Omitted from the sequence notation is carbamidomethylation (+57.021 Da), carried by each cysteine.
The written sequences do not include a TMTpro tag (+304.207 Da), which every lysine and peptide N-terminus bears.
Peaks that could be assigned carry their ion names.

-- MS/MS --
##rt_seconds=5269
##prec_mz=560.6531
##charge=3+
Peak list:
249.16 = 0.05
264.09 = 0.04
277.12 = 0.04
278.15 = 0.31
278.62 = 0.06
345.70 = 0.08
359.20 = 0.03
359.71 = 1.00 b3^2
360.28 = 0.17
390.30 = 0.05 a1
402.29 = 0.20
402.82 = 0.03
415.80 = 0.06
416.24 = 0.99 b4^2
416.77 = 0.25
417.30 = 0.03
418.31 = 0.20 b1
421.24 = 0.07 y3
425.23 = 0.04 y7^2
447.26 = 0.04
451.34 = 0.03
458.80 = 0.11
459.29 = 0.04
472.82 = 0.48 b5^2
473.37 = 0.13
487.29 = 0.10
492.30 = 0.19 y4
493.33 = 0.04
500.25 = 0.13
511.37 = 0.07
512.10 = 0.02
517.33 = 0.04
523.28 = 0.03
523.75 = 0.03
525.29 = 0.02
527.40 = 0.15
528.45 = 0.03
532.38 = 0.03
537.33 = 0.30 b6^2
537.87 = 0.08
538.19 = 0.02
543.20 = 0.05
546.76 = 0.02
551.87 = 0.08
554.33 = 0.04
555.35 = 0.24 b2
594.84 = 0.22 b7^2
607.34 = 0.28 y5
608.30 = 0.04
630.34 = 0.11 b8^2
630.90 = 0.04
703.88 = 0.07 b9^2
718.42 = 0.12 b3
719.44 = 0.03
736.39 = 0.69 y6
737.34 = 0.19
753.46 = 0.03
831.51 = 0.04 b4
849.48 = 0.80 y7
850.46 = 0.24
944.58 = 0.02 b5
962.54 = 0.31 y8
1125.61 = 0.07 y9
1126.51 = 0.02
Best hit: LHYLIEDAFVR (confidence 99%)
Mods: only the fixed ones
Chemical formula: C73[13C]7H123N17[15N]2O20
Monoisotopic mass: 1678.9367 Da
Precursor mass error: +0.4 ppm
Explained intensity: 66%
Bonds covered: 9 of 10
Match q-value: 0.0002
Protein match: Putative prolyl aminopeptidase (KY5_0794c, A0A291Q2I3)
Protein's organism: Streptomyces formicae
Measured neutral mass: 1678.937 Da

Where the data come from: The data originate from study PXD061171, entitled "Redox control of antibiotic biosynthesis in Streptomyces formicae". The sample is from Streptomyces formicae. Experimental condition: material: whole-cell biomass; medium: SFM agar; time: 5 days growth. Digestion: trypsin. Spectra were recorded on Orbitrap Eclipse using CID fragmentation.